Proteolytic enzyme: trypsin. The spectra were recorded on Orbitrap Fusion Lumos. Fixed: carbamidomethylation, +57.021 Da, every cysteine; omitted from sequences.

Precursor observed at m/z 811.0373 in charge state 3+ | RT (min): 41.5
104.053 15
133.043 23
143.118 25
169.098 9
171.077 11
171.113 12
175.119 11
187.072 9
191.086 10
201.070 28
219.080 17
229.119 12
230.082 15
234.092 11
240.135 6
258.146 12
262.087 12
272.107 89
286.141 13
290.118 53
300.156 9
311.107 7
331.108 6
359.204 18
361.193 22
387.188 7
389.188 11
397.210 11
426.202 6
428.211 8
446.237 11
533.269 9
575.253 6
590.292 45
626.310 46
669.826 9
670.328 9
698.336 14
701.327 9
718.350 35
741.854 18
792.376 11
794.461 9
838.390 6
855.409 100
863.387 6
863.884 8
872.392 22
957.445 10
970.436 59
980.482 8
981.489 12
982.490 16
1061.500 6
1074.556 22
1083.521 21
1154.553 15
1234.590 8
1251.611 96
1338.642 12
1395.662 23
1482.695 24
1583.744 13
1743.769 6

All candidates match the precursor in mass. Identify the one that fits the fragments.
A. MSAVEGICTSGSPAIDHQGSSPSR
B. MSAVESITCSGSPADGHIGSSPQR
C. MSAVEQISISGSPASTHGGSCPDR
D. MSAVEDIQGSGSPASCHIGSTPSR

Answer: A

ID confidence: secure, 99%
Interpreted peaks: 175.12 y1 | 359.20 y3 | 446.24 y4 | 533.27 y5 | 590.29 y6 | 718.35 y7 | 855.41 y8 | 428.21 y8^2 | 970.44 y9 | 1083.52 y10 | 1154.55 y11 | 1251.61 y12 | 626.31 y12^2 | 1338.64 y13 | 669.83 y13^2 | 1395.66 y14 | 698.34 y14^2 | 1482.70 y15 | 741.85 y15^2 | 1583.74 y16 | 792.38 y16^2 | 1743.77 y17 | 872.39 y17^2 | 957.45 y19^2 | 219.08 b2 | 290.12 b3 | 389.19 b4 | 575.25 b6 | 701.33 y7-NH3 | 838.39 y8-NH3 | 1234.59 y12-NH3 | 863.39 y17-H2O^2 | 863.88 y17-NH3^2 | 201.07 b2-H2O | 272.11 b3-H2O | 670.33 b7-H2O | 191.09 a2 | 361.19 a4 | 143.12 internal AV-CO | 169.10 internal PA | 171.11 internal AV | 187.07 internal EG | 229.12 internal VE | 234.09 internal CT-CO | 240.14 internal SAV-H2O | 258.15 internal SAV | 262.09 internal CT | 286.14 internal VEG | 300.16 internal AVE | 387.19 internal SAVE | 397.21 internal PAID | 104.05 Imm-M | 133.04 Imm-C(cam)